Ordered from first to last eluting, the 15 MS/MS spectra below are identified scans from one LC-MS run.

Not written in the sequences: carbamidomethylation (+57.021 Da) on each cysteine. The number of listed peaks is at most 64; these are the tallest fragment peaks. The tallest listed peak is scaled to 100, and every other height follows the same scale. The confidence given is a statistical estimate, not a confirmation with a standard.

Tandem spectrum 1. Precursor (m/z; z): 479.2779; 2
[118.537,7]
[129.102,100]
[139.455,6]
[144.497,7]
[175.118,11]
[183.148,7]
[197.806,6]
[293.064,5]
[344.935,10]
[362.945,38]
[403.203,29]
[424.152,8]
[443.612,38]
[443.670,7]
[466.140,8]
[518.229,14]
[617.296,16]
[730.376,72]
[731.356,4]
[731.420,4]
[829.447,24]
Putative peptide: KVLVDNNR
How sure: 99%
Formula: C40H72N14O13
Monoisotopic mass: 956.5403 Da
Precursor error: +1.0 ppm
Precursor neutral mass: 956.541 Da
Peak identities: y(6)+ at 730.38 | y(3)+ at 403.20 | y(7)+ at 829.45 | y(5)+ at 617.30 | y(4)+ at 518.23 | y(1)+ at 175.12

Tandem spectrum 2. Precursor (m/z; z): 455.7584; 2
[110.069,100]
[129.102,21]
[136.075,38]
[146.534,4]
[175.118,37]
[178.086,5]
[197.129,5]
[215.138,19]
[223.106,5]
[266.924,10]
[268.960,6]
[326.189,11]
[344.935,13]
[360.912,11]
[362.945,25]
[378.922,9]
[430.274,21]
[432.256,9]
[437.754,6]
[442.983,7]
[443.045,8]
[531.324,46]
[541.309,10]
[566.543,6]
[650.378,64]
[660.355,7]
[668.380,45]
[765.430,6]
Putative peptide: EIHTGVVR
How sure: 98%
Formula: C39H67N13O12
Monoisotopic mass: 909.5032 Da
Precursor error: -1.1 ppm
Protein: Winged helix-turn-helix transcriptional regulator (HMPREF9195_01035, A0AA87TGV5)
Precursor neutral mass: 909.502 Da
Peak identities: immonium H at 110.07 | y(6)-H2O+ at 650.38 | y(5)+ at 531.32 | y(6)+ at 668.38 | y(1)+ at 175.12 | y(4)+ at 430.27 | a(2)+ at 215.14

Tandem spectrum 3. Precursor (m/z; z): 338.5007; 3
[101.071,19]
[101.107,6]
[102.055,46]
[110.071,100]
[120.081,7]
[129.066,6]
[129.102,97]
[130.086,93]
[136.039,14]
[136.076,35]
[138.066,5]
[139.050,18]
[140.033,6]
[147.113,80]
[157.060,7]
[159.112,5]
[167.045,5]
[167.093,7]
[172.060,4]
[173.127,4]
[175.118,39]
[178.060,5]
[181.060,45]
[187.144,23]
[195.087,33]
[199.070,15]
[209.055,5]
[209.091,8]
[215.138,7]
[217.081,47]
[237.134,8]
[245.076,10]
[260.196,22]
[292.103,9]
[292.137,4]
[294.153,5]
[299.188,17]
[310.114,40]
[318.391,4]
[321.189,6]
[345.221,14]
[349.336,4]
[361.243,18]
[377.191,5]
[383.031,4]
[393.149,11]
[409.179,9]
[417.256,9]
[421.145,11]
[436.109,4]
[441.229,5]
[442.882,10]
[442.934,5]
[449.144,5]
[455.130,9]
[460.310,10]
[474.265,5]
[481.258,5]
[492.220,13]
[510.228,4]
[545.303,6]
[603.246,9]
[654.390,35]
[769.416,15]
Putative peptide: DEDGHVTLK
How sure: 99%
Formula: C42H68N12O17
Monoisotopic mass: 1012.4825 Da
Precursor error: -2.2 ppm
Protein: Uncharacterized protein (HMPREF9195_01318, A0AA87NPZ7)
Precursor neutral mass: 1012.480 Da
Peak identities: immonium H at 110.07 | y(1)-H2O+ at 129.10 | y(1)-NH3+ at 130.09 | y(1)+ at 147.11 | a(2)+ at 217.08 | immonium E at 102.06 | internal DGH at 310.11 | y(6)+ at 654.39 | y(2)+ at 260.20 | y(3)+ at 361.24 | y(5)++ at 299.19 | y(7)+ at 769.42 | y(4)+ at 460.31 | b(2)+ at 245.08 | internal DGHV at 409.18 | immonium K at 101.11 | internal GHV at 294.15

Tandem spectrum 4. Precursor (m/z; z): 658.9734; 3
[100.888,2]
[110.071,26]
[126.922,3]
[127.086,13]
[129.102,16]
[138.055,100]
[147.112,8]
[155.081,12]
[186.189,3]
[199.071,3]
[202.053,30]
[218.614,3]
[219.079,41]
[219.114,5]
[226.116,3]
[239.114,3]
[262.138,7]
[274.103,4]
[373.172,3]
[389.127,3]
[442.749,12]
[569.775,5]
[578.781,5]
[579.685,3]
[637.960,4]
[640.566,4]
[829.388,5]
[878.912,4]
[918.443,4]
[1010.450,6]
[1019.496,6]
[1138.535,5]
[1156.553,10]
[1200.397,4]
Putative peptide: AM(ox)VDGSEIHTGDKVEQDK
How sure: 90%
Formula: C80H131N23O33S
Monoisotopic mass: 1973.9000 Da
Precursor error: -0.8 ppm
Protein: BIG2 domain-containing protein (HMPREF9195_01118, A0AA87TEW6)
Precursor neutral mass: 1973.898 Da
Peak identities: b(2)+ at 219.08 | immonium H at 110.07 | y(1)-H2O+ at 129.10 | b(2)-CH4SO+ at 155.08 | y(10)+ at 1156.55 | y(1)+ at 147.11 | y(2)+ at 262.14 | y(9)+ at 1019.50 | y(10)-H2O++ at 569.78 | y(10)-H2O+ at 1138.54 | y(15)++ at 829.39 | y(10)++ at 578.78 | y(16)++ at 878.91 | internal GSE at 274.10 | y(8)+ at 918.44 | y(3)-NH3+ at 373.17 | internal DGSE at 389.13

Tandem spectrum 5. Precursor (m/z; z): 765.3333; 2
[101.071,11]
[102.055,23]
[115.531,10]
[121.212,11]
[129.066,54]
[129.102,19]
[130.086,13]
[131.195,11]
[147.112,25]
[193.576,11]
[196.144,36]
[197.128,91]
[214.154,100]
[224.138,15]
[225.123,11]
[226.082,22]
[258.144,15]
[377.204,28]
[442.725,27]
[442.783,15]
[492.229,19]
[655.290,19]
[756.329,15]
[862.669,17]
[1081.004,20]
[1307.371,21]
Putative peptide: QIENSSSEYDTEK
How sure: 90%
Formula: C62H96N16O29
Monoisotopic mass: 1528.6529 Da
Precursor error: -0.6 ppm
Protein: Chaperonin GroEL (groEL, A0AA87TFM2)
Precursor neutral mass: 1528.652 Da
Peak identities: a(2)+ at 214.15 | y(3)+ at 377.20 | y(1)+ at 147.11 | immonium E at 102.06 | y(5)+ at 655.29 | y(1)-H2O+ at 129.10 | y(4)+ at 492.23 | b(2)-H2O+ at 224.14 | p-H2O++ at 756.33 | y(2)-H2O+ at 258.14 | y(1)-NH3+ at 130.09 | a(1)+ at 101.07 | b(2)-NH3+ at 225.12

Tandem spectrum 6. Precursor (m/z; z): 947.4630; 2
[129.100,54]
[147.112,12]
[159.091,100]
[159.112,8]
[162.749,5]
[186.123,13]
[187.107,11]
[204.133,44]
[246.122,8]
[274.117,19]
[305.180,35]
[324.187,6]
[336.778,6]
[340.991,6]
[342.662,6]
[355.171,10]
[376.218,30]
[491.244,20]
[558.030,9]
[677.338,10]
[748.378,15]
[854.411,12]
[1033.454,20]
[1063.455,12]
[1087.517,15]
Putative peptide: VSWSSDKQDIASVDATGK
How sure: 99%
Formula: C80H128N22O31
Monoisotopic mass: 1892.9116 Da
Precursor error: -0.1 ppm
Protein: BIG2 domain-containing protein (HMPREF9195_01118, A0AA87TEW6)
Precursor neutral mass: 1892.911 Da
Peak identities: immonium W at 159.09 | y(1)-H2O+ at 129.10 | y(2)+ at 204.13 | y(3)+ at 305.18 | y(4)+ at 376.22 | y(5)+ at 491.24 | b(9)+ at 1033.45 | internal SW at 274.12 | y(11)-NH3+ at 1087.52 | y(8)+ at 748.38 | y(2)-H2O+ at 186.12 | y(16)++ at 854.41 | y(1)+ at 147.11 | b(2)+ at 187.11 | b(3)-H2O+ at 355.17 | y(7)+ at 677.34 | internal SW-CO at 246.12 | a(2)+ at 159.11

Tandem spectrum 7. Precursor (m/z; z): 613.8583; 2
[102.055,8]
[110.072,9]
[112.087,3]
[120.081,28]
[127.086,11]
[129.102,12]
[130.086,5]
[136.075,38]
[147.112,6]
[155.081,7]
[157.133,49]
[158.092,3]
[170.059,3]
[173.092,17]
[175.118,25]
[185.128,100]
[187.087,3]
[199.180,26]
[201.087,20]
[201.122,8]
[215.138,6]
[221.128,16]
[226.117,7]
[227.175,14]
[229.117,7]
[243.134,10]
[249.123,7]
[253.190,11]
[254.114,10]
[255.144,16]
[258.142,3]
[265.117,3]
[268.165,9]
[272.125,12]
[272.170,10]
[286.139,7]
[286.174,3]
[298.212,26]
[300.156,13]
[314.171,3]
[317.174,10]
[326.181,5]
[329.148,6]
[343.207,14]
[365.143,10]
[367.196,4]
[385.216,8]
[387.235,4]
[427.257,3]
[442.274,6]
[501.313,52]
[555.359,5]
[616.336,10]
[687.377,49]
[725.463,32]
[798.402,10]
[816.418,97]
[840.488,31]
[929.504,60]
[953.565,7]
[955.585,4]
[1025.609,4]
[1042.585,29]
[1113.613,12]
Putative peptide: IALLEADVNLR
How sure: 99%
Formula: C54H95N15O17
Monoisotopic mass: 1225.7030 Da
Precursor error: -0.8 ppm
Protein: Signal recognition particle protein (ffh, A0AA87NNP4)
Precursor neutral mass: 1225.702 Da
Peak identities: b(2)+ at 185.13 | y(7)+ at 816.42 | y(8)+ at 929.50 | y(4)+ at 501.31 | y(6)+ at 687.38 | a(2)+ at 157.13 | y(9)+ at 1042.59 | b(3)+ at 298.21 | internal LL-CO at 199.18 | y(1)+ at 175.12 | internal EA at 201.09 | internal EA-CO at 173.09 | internal LL at 227.18 | internal LE at 243.13 | y(7)-H2O+ at 798.40 | y(5)+ at 616.34 | immonium E at 102.06 | y(3)-NH3+ at 385.22 | internal ADV at 286.14 | internal LE-CO at 215.14 | internal ALLE at 427.26 | internal LEA at 314.17 | immonium R-NH3 at 112.09 | y(1)-NH3+ at 158.09

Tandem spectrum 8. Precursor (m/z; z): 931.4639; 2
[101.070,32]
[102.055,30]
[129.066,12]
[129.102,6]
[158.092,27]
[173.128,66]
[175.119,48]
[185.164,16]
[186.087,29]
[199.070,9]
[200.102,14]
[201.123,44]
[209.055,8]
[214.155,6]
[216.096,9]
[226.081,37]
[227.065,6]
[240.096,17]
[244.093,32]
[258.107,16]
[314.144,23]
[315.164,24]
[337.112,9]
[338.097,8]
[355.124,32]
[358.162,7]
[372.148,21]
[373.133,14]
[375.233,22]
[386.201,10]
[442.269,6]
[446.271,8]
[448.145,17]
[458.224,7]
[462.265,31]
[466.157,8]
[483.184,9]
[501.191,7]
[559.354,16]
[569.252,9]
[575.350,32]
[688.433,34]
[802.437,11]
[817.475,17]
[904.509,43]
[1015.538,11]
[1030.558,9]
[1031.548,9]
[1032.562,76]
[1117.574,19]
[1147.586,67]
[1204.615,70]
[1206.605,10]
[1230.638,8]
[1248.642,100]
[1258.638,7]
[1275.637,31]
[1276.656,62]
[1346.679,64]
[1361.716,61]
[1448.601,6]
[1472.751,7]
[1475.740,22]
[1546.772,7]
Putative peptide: ENEQLTDQSEILSSLR
How sure: 99%
Formula: C76H128N22O32
Monoisotopic mass: 1860.9065 Da
Precursor error: +3.6 ppm
Protein: Acetyl-coenzyme A carboxylase carboxyl transferase subunit alpha (accA, A0AA87TFQ8)
Precursor neutral mass: 1860.913 Da
Peak identities: y(11)+ at 1248.64 | y(9)+ at 1032.56 | y(10)+ at 1147.59 | y(12)+ at 1361.72 | y(1)+ at 175.12 | y(8)+ at 904.51 | b(2)-H2O+ at 226.08 | y(6)+ at 688.43 | b(2)+ at 244.09 | b(3)-H2O+ at 355.12 | y(5)+ at 575.35 | immonium Q at 101.07 | y(4)+ at 462.27 | a(1)+ at 102.06 | y(1)-NH3+ at 158.09 | y(3)+ at 375.23 | internal NEQ at 372.15 | internal EQ-H2O at 240.10 | y(7)+ at 817.48 | internal EQ at 258.11 | b(3)+ at 373.13 | y(9)-NH3+ at 1015.54 | b(4)-H2O+ at 483.18 | a(2)+ at 216.10 | y(11)-H2O+ at 1230.64 | y(13)-NH3+ at 1472.75 | internal QLTD at 458.22 | b(4)+ at 501.19 | b(2)-NH3+ at 227.07
Probably mixed in: TVNAQAASSVENELASIR, charge 2, m/z 930.48; its peaks: b(2)+ at 201.12 | b(3)+ at 315.16 | b(4)+ at 386.20 | y(4)+ at 446.27 | y(5)+ at 559.35 | y(7)+ at 802.44 | y(10)+ at 1117.57 | y(11)+ at 1204.62 | y(13)+ at 1346.68

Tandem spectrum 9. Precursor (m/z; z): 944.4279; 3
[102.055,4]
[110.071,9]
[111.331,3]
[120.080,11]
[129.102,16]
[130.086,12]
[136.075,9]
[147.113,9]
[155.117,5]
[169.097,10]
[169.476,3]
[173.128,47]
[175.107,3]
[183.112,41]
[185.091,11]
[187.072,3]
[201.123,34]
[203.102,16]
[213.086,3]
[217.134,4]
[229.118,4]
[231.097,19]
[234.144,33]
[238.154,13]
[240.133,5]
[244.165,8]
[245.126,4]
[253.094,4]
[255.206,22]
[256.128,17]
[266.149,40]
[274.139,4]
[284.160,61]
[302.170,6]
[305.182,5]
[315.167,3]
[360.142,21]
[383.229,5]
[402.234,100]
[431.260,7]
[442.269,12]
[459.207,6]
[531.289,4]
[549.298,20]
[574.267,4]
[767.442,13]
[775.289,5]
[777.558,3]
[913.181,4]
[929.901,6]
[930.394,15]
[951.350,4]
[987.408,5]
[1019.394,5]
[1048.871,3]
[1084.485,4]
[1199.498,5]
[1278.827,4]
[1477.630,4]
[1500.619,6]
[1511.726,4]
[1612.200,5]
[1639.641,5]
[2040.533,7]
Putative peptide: VTTVTEEVNPFDHYDENYEFPASK
How sure: 90%
Formula: C127H179N29O45
Monoisotopic mass: 2830.2610 Da
Precursor error: +0.3 ppm
Protein: Ig-like domain-containing protein (HMPREF9195_00510, A0AA87TFS6)
Precursor neutral mass: 2830.262 Da
Peak identities: y(4)+ at 402.23 | b(3)-H2O+ at 284.16 | a(2)+ at 173.13 | b(2)-H2O+ at 183.11 | y(5)-H2O++ at 266.15 | b(2)+ at 201.12 | y(2)+ at 234.14 | internal TEE at 360.14 | y(5)+ at 549.30 | internal TE at 231.10 | internal PAS at 256.13 | internal TT at 203.10 | y(1)-H2O+ at 129.10 | b(16)-NH3++ at 930.39 | y(1)-NH3+ at 130.09 | immonium F at 120.08 | internal TT-H2O at 185.09 | internal PA at 169.10 | immonium Y at 136.08 | y(1)+ at 147.11 | immonium H at 110.07 | b(3)+ at 302.17 | internal VTEE at 459.21 | y(15)++ at 929.90 | y(3)+ at 305.18 | b(4)-H2O+ at 383.23 | b(17)-NH3++ at 987.41 | y(10)+ at 1199.50 | internal EV at 229.12 | internal PF at 245.13 | internal PF-CO at 217.13 | immonium E at 102.06 | y(9)+ at 1084.49 | y(5)-H2O+ at 531.29 | internal DH at 253.09 | internal TT-CO at 175.11 | internal TE-H2O at 213.09

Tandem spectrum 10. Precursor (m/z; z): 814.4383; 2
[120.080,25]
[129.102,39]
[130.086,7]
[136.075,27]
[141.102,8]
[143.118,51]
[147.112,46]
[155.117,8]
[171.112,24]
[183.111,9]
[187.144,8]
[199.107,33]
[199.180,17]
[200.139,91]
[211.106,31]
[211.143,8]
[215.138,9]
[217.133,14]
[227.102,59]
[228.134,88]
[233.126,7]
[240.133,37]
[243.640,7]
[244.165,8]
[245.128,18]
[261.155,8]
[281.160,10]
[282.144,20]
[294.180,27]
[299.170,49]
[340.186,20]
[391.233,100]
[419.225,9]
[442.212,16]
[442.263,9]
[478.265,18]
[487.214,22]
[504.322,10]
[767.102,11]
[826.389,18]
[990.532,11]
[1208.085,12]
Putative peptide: NLAPELTGGEAAIPFK
How sure: 90%
Formula: C74H118N18O23
Monoisotopic mass: 1626.8617 Da
Precursor error: +0.2 ppm
Protein: Glycosyltransferase 2-like domain-containing protein (HMPREF9195_02109, A0AA87NKN4)
Precursor neutral mass: 1626.862 Da
Peak identities: y(3)+ at 391.23 | a(2)+ at 200.14 | b(2)+ at 228.13 | internal PE at 227.10 | b(3)+ at 299.17 | y(1)+ at 147.11 | y(1)-H2O+ at 129.10 | internal PE-CO at 199.11 | b(2)-NH3+ at 211.11 | y(2)+ at 294.18 | immonium F at 120.08 | internal PEL at 340.19 | b(3)-NH3+ at 282.14 | internal PF at 245.13 | internal PF-CO at 217.13 | y(10)+ at 990.53 | y(4)+ at 504.32 | b(3)-H2O+ at 281.16 | internal LT at 215.14 | internal LT-CO at 187.14 | internal IP at 211.14 | y(1)-NH3+ at 130.09

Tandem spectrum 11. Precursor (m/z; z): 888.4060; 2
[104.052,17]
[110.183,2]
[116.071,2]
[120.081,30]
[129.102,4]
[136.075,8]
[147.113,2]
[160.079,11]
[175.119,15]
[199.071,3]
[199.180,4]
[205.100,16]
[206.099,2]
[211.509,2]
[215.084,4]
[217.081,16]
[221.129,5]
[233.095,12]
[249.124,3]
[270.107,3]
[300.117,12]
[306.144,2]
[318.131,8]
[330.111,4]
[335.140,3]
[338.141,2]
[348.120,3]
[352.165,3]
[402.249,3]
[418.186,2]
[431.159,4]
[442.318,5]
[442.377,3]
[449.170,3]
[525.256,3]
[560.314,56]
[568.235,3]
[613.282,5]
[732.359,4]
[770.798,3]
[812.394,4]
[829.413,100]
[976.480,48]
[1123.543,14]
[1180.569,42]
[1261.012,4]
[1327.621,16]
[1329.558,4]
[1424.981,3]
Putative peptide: MTDTFGFFPGDGTGVAR
How sure: 99%
Formula: C79H114N20O25S
Monoisotopic mass: 1774.7985 Da
Precursor error: -0.6 ppm
Protein: SH3b domain-containing protein (HMPREF9195_01378, A0AA87NLI9)
Precursor neutral mass: 1774.797 Da
Peak identities: y(9)+ at 829.41 | y(6)+ at 560.31 | y(10)+ at 976.48 | y(12)+ at 1180.57 | immonium F at 120.08 | immonium M at 104.05 | a(2)+ at 205.10 | internal TD at 217.08 | y(13)+ at 1327.62 | y(1)+ at 175.12 | y(11)+ at 1123.54 | b(2)+ at 233.10 | internal TDT-H2O at 300.12 | internal TDT at 318.13 | internal TF-CO at 221.13 | y(8)+ at 732.36 | b(4)-H2O+ at 431.16 | b(3)-H2O+ at 330.11 | b(2)-H2O+ at 215.08 | y(9)-NH3+ at 812.39 | internal TD-H2O at 199.07 | internal PGD at 270.11 | b(3)+ at 348.12 | internal FGF at 352.17 | y(4)+ at 402.25 | b(4)+ at 449.17 | internal TF at 249.12 | internal TFG at 306.14

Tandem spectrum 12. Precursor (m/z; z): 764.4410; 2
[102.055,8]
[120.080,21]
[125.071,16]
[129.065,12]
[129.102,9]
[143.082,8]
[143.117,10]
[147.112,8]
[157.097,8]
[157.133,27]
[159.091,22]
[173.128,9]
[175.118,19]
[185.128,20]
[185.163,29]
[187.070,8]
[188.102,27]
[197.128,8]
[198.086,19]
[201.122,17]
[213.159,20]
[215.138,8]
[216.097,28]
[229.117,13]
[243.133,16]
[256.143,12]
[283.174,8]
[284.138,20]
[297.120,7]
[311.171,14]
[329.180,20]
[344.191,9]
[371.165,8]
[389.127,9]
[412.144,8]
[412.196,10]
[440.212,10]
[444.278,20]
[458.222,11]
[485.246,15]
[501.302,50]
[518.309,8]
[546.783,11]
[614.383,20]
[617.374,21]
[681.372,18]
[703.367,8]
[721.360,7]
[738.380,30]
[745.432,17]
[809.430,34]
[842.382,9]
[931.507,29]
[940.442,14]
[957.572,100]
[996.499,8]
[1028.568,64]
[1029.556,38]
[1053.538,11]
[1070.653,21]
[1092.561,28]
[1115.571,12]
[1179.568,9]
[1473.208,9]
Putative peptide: NTLELPFVLGPSIK
How sure: 99%
Formula: C72H118N16O20
Monoisotopic mass: 1526.8708 Da
Precursor error: -2.2 ppm
Protein: Outer membrane protein beta-barrel domain-containing protein (HMPREF9195_00098, A0AA87NWA8)
Precursor neutral mass: 1526.867 Da
Peak identities: y(9)+ at 957.57 | y(5)+ at 501.30 | b(2)+ at 216.10 | a(2)+ at 188.10 | y(10)+ at 1070.65 | immonium F at 120.08 | y(6)+ at 614.38 | b(3)+ at 329.18 | y(4)+ at 444.28 | b(2)-H2O+ at 198.09 | b(3)-H2O+ at 311.17 | b(4)+ at 458.22 | b(4)-H2O+ at 440.21 | y(1)-H2O+ at 129.10 | y(1)+ at 147.11 | immonium E at 102.06

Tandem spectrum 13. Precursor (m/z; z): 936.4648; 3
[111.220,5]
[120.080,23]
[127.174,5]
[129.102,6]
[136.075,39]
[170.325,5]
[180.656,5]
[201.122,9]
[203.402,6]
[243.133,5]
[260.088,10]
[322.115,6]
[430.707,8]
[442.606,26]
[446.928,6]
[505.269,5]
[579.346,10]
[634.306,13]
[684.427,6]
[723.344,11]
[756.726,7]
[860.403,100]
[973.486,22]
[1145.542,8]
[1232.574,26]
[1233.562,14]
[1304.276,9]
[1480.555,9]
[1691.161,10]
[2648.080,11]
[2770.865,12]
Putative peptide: TSGLLWNEELYGVISGDIPEEQTTR
How sure: 90%
Formula: C123H191N31O44
Monoisotopic mass: 2806.3661 Da
Precursor error: +2.3 ppm
Protein: Na+/H+ antiporter NhaC-like C-terminal domain-containing protein (HMPREF9195_00687, A0AA87NV49)
Precursor neutral mass: 2806.373 Da
Peak identities: y(7)+ at 860.40 | immonium Y at 136.08 | y(11)+ at 1232.57 | y(8)+ at 973.49 | y(5)+ at 634.31 | internal SGD at 260.09 | internal IS at 201.12 | y(10)+ at 1145.54 | y(7)++ at 430.71 | y(4)+ at 505.27 | internal EL at 243.13

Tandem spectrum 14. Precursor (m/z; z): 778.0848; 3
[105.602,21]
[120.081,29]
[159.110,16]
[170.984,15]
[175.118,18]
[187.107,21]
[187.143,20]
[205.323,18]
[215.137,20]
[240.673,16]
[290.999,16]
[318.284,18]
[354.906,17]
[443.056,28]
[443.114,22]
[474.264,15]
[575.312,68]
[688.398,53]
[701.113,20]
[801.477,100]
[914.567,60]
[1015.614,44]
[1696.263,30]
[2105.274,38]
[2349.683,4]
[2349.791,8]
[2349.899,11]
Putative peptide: VSMDTDKIAENITILLTEIGR
How sure: 90%
Formula: C100H174N26O35S
Monoisotopic mass: 2331.2356 Da
Precursor error: -1.3 ppm
Protein: Large ribosomal subunit protein uL1 (rplA, A0AA87NLR8)
Precursor neutral mass: 2331.233 Da
Peak identities: y(7)+ at 801.48 | y(5)+ at 575.31 | y(8)+ at 914.57 | y(6)+ at 688.40 | y(9)+ at 1015.61 | b(2)+ at 187.11 | internal IT-CO at 187.14 | internal IT at 215.14 | y(1)+ at 175.12 | a(2)+ at 159.11 | y(4)+ at 474.26

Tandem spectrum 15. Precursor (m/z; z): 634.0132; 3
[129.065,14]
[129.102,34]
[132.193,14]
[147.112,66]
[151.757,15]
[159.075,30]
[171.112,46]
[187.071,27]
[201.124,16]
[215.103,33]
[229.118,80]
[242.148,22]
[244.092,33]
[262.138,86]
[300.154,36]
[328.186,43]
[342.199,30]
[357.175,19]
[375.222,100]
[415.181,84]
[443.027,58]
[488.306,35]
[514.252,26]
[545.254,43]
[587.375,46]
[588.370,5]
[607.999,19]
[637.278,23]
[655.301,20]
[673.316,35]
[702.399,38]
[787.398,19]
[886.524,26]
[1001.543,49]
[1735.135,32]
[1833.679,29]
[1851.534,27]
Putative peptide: IGASTDQILDALDVILDK
How sure: 99%
Formula: C83H142N20O30
Monoisotopic mass: 1899.0201 Da
Precursor error: -1.2 ppm
Protein: Chaperone protein ClpB (clpB, A0AA87TF51)
Precursor neutral mass: 1899.018 Da
Peak identities: y(3)+ at 375.22 | y(2)+ at 262.14 | internal DALD at 415.18 | internal LD at 229.12 | y(1)+ at 147.11 | y(9)+ at 1001.54 | y(5)+ at 587.38 | b(2)+ at 171.11 | b(6)+ at 545.25 | internal LDV at 328.19 | y(6)+ at 702.40 | internal LDA at 300.15 | b(7)+ at 673.32 | y(4)+ at 488.31 | y(1)-H2O+ at 129.10 | internal DV at 215.10 | internal DQ at 244.09 | internal AS at 159.08 | internal ILD at 342.20 | internal DA at 187.07 | y(8)+ at 886.52 | b(3)+ at 242.15 | b(7)-H2O+ at 655.30 | internal DQI at 357.18 | internal LD-CO at 201.12 | internal GA at 129.07

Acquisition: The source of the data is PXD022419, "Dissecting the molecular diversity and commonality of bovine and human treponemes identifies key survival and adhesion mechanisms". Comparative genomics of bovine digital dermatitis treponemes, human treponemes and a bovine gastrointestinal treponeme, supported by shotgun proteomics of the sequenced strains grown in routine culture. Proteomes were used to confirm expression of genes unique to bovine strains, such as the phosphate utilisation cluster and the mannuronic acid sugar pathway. Sample details: material: cell pellet. Digestion of the proteins employed trypsin. Mass spectrometer: Q Exactive.